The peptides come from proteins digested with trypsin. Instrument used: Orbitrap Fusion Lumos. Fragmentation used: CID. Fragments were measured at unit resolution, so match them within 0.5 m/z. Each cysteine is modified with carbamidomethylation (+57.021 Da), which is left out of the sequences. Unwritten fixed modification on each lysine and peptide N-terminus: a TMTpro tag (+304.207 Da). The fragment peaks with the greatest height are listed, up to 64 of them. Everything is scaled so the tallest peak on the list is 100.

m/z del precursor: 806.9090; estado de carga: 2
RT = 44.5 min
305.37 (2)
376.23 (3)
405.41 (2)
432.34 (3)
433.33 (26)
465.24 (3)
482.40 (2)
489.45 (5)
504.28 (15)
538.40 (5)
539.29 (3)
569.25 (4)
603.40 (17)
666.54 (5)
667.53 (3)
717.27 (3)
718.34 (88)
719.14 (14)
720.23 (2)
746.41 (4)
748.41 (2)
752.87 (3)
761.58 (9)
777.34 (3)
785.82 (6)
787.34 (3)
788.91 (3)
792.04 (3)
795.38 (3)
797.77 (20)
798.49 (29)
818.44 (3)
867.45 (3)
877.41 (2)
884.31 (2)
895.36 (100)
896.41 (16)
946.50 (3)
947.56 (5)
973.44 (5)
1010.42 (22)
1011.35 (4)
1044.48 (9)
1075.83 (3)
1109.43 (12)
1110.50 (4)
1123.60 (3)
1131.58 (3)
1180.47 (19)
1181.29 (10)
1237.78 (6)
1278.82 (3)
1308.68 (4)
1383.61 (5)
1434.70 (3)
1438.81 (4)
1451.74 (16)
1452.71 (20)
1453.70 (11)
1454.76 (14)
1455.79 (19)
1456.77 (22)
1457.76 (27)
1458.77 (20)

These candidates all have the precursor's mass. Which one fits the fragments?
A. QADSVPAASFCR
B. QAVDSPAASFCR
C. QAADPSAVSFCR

Option: B; peptide: QAVDSPAASFCR. How many b and y ions match? 11 for A, 15 for B and 11 for C.

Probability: 99%
Labelled peaks: 433.33 is b1 | 465.24 is y3-NH3 | 504.28 is b2 | 569.25 is y4 | 603.40 is b3 | 718.34 is b4 | 719.14 is b4 isotope | 777.34 is a5 | 787.34 is b5-H2O | 797.77 is prec-H2O++ | 877.41 is y8-H2O | 895.36 is y8 | 896.41 is y8 isotope | 973.44 is b7 | 1010.42 is y9 | 1011.35 is y9 isotope | 1044.48 is b8 | 1109.43 is y10 | 1110.50 is y10 isotope | 1131.58 is b9 | 1180.47 is y11 | 1181.29 is y11 isotope